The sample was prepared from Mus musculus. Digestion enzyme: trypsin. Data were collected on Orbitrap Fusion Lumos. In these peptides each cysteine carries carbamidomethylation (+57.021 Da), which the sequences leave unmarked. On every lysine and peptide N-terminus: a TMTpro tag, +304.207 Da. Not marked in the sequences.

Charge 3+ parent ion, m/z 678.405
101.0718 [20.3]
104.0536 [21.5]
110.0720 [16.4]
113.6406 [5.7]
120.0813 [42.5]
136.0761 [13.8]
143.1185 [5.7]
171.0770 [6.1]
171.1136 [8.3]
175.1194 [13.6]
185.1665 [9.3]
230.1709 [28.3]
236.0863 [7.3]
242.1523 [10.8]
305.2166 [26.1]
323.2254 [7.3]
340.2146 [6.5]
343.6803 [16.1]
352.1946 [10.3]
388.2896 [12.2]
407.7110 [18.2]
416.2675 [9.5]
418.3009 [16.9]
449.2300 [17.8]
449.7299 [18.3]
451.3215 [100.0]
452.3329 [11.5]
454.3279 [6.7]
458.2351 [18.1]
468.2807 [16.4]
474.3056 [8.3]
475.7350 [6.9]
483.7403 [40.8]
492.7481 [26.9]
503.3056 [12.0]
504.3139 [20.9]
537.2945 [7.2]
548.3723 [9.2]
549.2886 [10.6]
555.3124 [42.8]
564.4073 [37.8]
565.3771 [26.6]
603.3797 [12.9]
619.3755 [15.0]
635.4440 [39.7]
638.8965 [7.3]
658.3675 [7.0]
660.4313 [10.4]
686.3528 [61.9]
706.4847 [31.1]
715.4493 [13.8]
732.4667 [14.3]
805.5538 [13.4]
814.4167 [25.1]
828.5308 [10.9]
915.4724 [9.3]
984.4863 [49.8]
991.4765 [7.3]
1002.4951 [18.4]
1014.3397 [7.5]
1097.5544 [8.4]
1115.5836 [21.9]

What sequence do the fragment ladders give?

For the precursor at m/z 678.405 in charge state 3+, the neutral mass is 2032.193 Da.

The y series is read from the C-terminus and starts from water plus a proton (19.018):
y1 451.3215: +432.3037 = K(+304.21)
y2 564.4073: +113.0858 = L/I
y3 635.4440: +71.0367 = A
y4 706.4847: +71.0407 = A
y5 805.5538: +99.0691 = V
Subtracting the last y ion from MH+: 1227.65 = a gap, not read here

Starting from a proton (1.007), the b series reads from the N-terminus:
b1 468.2807: +467.2734 = Y with the terminal +304.21
b2 555.3124: +87.0317 = S
b3 686.3528: +131.0404 = M
b4 814.4167: +128.0639 = Q
b5 915.4724: +101.0557 = T
b6 1002.4951: +87.0227 = S
b7 1115.5836: +113.0885 = L/I

b 1115.5836 plus y 805.5538 differs from the neutral mass plus two protons by 113.07 = L/I

The matched peptide reads YSMQTSLIVAALK and has a calculated mass of 2032.189 Da. Note that the steps do not separate L from I.

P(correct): 0.99
Explained peaks:
mz,ion
101.0718,imm. Q
104.0536,imm. M
136.0761,imm. Y
143.1185,int VA-CO
171.1136,int VA
242.1523,int VAA
305.2166,intact tag
451.3215,y1
468.2807,b1
537.2945,b2-H2O
555.3124,b2
564.4073,y2
635.4440,y3
658.3675,a3
686.3528,b3
706.4847,y4
805.5538,y5
814.4167,b4
915.4724,b5
984.4863,b6-H2O
1002.4951,b6
1097.5544,b7-H2O
1115.5836,b7
Probable co-eluting peptide: GAAVASGFDGAIQLVSLR (3+, m/z 679.39): y1 175.1194, y4 474.3056, b3 504.3139, b4 603.3797, y6 715.4493, y7 828.5308